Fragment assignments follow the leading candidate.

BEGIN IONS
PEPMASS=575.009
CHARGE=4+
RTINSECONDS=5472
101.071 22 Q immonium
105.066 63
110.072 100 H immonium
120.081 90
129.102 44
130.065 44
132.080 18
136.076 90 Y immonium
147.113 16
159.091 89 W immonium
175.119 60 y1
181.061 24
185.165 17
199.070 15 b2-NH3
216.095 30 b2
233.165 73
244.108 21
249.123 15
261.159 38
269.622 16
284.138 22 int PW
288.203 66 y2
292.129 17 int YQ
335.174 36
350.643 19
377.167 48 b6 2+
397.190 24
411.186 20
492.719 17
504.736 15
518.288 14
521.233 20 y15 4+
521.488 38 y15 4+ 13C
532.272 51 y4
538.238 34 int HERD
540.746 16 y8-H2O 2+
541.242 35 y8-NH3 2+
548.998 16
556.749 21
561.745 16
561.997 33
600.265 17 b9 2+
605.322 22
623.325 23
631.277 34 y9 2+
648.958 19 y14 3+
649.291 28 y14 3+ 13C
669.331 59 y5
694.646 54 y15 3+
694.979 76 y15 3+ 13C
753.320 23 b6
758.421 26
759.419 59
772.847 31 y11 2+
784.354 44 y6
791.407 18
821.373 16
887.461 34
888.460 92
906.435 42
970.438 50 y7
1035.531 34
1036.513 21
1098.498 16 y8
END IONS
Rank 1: SQHERDPWYQWDHS(fo)ELR
Reliability: good, 90%
Not ruled out: none close
Mods: formylation on S14
Formula: C101H137N31O32
Calculated mass: 2296.0046 Da
Order taken from the database: S1-Q2, E4-D6, P7-W8, S14-E15

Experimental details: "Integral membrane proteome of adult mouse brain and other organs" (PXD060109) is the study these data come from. The sample was obtained from Mus musculus. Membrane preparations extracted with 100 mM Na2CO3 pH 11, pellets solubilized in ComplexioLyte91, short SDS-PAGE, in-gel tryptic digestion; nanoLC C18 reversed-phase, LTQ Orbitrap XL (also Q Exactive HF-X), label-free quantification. The sample: genotype: wild type; material: heart; extract: integral membrane fraction (carbonate-extracted); time: adult. For digestion, trypsin was used.